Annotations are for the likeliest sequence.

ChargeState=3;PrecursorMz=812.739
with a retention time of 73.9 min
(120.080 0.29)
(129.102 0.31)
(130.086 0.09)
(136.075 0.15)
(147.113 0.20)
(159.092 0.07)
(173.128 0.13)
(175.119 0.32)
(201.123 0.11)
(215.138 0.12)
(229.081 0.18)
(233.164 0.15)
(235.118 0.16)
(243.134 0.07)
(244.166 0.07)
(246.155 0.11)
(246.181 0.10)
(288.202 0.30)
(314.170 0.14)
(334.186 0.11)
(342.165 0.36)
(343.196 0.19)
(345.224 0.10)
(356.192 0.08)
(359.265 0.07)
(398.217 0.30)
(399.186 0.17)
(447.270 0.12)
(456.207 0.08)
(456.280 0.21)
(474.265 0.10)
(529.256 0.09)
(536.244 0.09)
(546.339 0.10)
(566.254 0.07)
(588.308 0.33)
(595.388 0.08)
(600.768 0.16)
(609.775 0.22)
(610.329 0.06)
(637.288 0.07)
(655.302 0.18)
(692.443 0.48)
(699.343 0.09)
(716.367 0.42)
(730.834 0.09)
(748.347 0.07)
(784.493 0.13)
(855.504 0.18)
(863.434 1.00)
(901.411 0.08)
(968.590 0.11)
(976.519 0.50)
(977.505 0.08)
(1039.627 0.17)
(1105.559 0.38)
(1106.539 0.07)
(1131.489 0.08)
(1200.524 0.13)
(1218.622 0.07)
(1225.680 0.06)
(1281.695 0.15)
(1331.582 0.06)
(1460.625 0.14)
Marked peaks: 175.119 y1 +R, 246.155 y2 +A, 345.224 y3 +V, 474.265 y4 +E, 588.308 y5 +N, 716.367 y6 +Q, 863.434 y7 +F, 976.519 y8 +I, 1105.559 y9 +E, 398.217 b3 +LFH, 529.256 b4 +M, 566.254 b9 2+, 609.775 b10 2+ +S, 730.834 b12 2+ +LE, 699.343 y6-NH3, 1200.524 b10-H2O, 600.768 b10-H2O 2+, 233.164 a2, 173.128 internal-SL-CO, 201.123 internal-SL, 215.138 internal-LE-CO, 243.134 internal-LE, 120.080 imm(F)
Shortlist: {"LFHMKEDTESLEIFQNEVAR": "99%"}
Modifications: none; Organism: Homo sapiens; Measured neutral mass: 2435.195 Da

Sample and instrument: The analysed material came from Homo sapiens. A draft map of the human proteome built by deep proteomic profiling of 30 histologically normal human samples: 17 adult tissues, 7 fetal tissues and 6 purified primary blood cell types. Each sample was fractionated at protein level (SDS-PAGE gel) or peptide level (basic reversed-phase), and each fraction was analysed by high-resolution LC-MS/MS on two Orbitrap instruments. Fragmentation = HCD.